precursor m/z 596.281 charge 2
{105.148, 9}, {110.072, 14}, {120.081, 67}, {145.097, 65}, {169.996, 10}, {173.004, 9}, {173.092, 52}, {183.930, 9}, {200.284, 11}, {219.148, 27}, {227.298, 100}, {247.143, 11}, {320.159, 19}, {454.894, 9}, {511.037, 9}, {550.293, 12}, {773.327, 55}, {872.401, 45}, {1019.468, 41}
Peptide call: TAFVNSC[+45.9877]YIK (prob. 0.90)
Mods: methylthio (MMTS) blocking on C7 | Explained intensity: 67% | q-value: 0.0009 | From protein: Large ribosomal subunit protein mL44 (MRPL44, Q9H9J2) | Location: 90-99 | Residues whose order the peaks leave open: T1-A2, N5-K10
Ions assigned: Imm-F at 120.081 | a2 at 145.097 | y6 at 773.327 | b2 at 173.092 | y7 at 872.401 | y8 at 1019.468 | internal-FV-CO at 219.148 | b3 at 320.159 | internal-FV at 247.143

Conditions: Taxonomy: Homo sapiens. The study introduces a peroxisome-targeted 3XHA epitope tag (PEROXO-Tag) and an anti-HA immunoprecipitation workflow for rapid isolation of peroxisomes from HEK293T cells, characterised by proteomics. The digest was prepared with trypsin. Data were collected on Q Exactive HF-X.